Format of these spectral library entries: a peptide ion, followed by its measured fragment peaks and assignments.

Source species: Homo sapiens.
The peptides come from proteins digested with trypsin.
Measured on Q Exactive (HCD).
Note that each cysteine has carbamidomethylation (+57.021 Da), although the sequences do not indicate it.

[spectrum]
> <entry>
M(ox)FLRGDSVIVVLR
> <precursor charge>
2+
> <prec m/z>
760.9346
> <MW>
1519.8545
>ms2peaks
	203.118[4]
	219.149[3]
	231.113[5] b2-CH4SO+
	244.166[2]
	253.166[2]
	267.115[3] a2+
	271.177[4] y2-NH3+
	288.203[3] y2+
	370.172[3]
	387.270[3] y3+
	500.297[3] b4-CH4SO+
	549.304[5]
	584.349[11]
	599.424[2] y5+
	613.331[7]
	672.350[6] b6-CH4SO+
	687.411[2] y12++
	693.899[4]
	715.424[10]
	720.426[2]
	728.936[100] precursor-CH4SO++
	785.526[10] y7+
	858.446[6] b8-CH4SO+
	894.447[2] a8+
	918.412[3]
	922.451[2] b8+
	940.434[1]
	957.574[13] y9+
	958.565[3]
	971.535[7] b9-CH4SO+
	1035.528[2] b9+
	1042.603[2]
	1070.596[7] b10-CH4SO+
	1096.646[8] y10-NH3+
	1141.670[1]
	1142.656[2]
	1169.661[4] b11-CH4SO+
	1209.735[4] y11-NH3+
	1254.753[5]
	1282.750[5] b12-CH4SO+
Chance of being right: 0.99

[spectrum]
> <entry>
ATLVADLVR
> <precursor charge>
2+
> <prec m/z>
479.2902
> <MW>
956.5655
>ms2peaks
	181.097[1]
	185.165[21] int LV-CO
	187.144[13] int TL-CO
	197.129[3] int TL-H2O
	201.123[2] int DL-CO
	207.113[1]
	213.160[9] int LV
	215.138[5] int TL
	223.144[2]
	229.118[3] int DL
	240.170[3]
	257.160[9] y2-NH3+
	268.165[31] b3-H2O+
	272.159[1]
	274.188[5] y2+
	286.140[8] int VAD
	286.175[4] b3+
	300.155[10] int ADL
	309.180[11]
	319.164[3]
	328.187[2] int DLV
	352.234[2]
	353.218[2]
	370.245[4] y3-NH3+
	371.228[5]
	385.243[1] b4+
	387.271[49] y3+
	399.224[10] int LVAD
	470.299[1]
	485.273[3] y4-NH3+
	498.291[2]
	502.298[19] y4+
	512.306[1]
	556.310[3] y5-NH3+
	573.335[100] y5+
	655.375[1] y6-NH3+
	672.403[85] y6+
	785.487[44] y7+
	886.533[2] y8+
	896.518[1]
Chance of being right: 0.99

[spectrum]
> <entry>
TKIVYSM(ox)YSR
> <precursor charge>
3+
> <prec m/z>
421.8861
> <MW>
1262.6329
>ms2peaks
	183.149[10]
	185.165[30]
	213.160[17]
	223.107[12]
	224.175[8]
	226.118[8]
	230.149[34] b2+
	235.144[9]
	245.124[13] y2-NH3+
	254.629[18]
	262.151[39] y2+
	270.180[7]
	298.144[8]
	325.223[12] b3-H2O+
	341.254[12] int KIV
	343.233[17] b3+
	354.212[8]
	369.249[13]
	378.019[7]
	387.198[13]
	407.200[11] y3-H2O+
	425.214[100] y3+
	439.844[25]
	442.303[21] b4+
	456.318[10]
	481.232[9]
	491.227[10]
	508.251[42] y4-CH4SO+
	510.316[9]
	543.348[9]
	572.248[17] y4+
	577.273[34]
	595.284[72] y5-CH4SO+
	644.403[9]
	658.361[11]
	659.277[25] y5+
	740.340[23]
	758.346[65] y6-CH4SO+
	839.402[8]
	857.411[16] y7-CH4SO+
Chance of being right: 0.99

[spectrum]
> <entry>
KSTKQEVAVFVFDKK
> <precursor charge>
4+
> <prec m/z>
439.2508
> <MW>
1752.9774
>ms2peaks
	209.092[12]
	219.148[24] int VF-CO
	226.119[33]
	244.129[32] int DK
	247.145[17] int VF
	257.198[12] y2-H2O+
	275.208[74] y2+
	291.075[46]
	342.874[10]
	351.880[19]
	372.224[10] y3-H2O+
	376.128[94]
	387.225[16]
	390.235[39] y3+
	399.791[12]
	402.840[17]
	411.844[18]
	414.237[16]
	420.850[21]
	421.335[15]
	421.838[37]
	422.750[26]
	428.244[15] b4-NH3+
	436.745[23] b8++
	463.768[20]
	472.284[16]
	486.282[15] b9++
	510.282[12]
	519.296[12] y4-H2O+
	537.303[100] y4+
	556.311[10] b5-NH3+
	636.367[29] y5+
	702.377[14] b6+
	773.421[14]
	783.440[26] y6+
	801.445[13] b7+
	855.468[18] b8-NH3+
	872.487[35] b8+
	971.559[23] b9+
	1019.561[12]
Chance of being right: 0.99